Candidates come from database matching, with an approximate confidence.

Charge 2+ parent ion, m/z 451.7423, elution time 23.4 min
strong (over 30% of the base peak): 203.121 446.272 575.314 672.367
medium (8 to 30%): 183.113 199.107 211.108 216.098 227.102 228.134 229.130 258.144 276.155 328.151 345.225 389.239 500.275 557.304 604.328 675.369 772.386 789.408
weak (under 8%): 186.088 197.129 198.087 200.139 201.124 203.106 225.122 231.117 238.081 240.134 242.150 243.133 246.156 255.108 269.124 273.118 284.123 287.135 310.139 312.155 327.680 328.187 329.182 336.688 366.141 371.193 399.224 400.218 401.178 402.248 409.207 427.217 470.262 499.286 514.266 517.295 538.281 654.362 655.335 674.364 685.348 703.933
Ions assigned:
| m/z | ion |
|---|---|
| 246.156 | y2 |
| 345.225 | y3 |
| 446.272 | y4 |
| 575.314 | y5 |
| 672.367 | y6 |
| 336.688 | y6^2 |
| 231.117 | b2 |
| 229.130 | y2-NH3 |
| 557.304 | y5-H2O |
| 654.362 | y6-H2O |
| 655.335 | y6-NH3 |
| 327.680 | y6-H2O^2 |
| 203.121 | a2 |
| 183.113 | internal TV-H2O |
| 197.129 | internal VP |
| 199.107 | internal PE-CO |
| 201.124 | internal TV |
| 227.102 | internal PE |
| 310.139 | internal PET-H2O |
| 328.151 | internal PET |
| 427.217 | internal VPET |
ID: MVPETVAR
Chance of being right: 99%
Modified residues: none
Chemical formula: C38H67N11O12S
Calculated monoisotopic mass: 901.4691 Da
Precursor mass error: +1.0 ppm
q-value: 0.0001
Protein match: Paraflagellar rod component (LMXM_36_5870, E9AU22)
Position in protein: 242-249
Precursor neutral mass: 901.470 Da
Further peaks fit a co-eluting peptide: LNASQLEK/2 at m/z 451.75, with b2 228.134, y2 276.155, y3 389.239, b5 514.266, y4 517.295, y5 604.328, y6 675.369, y7 789.408

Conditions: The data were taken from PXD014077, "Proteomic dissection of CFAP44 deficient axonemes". Sample source (organism): Leishmania mexicana MHOM/GT/2001/U1103. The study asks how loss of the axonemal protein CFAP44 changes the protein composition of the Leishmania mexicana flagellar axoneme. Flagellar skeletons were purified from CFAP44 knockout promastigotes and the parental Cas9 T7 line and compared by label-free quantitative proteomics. The digestion used trypsin. Acquisition details: instrument Q Exactive, fragmentation HCD.